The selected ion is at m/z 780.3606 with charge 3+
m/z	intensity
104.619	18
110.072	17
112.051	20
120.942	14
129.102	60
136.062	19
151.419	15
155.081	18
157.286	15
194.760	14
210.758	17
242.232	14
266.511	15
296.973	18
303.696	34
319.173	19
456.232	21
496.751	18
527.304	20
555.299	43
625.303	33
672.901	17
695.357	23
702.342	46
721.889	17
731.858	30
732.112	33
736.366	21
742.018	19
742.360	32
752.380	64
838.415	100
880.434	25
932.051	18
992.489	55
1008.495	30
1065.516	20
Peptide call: no peptide assigned

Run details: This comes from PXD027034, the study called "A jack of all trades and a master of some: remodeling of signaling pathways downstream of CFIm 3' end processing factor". Species of origin: Homo sapiens. The sample: material: cultured cells (cell line). The experiment used Q Exactive HF as its mass spectrometer.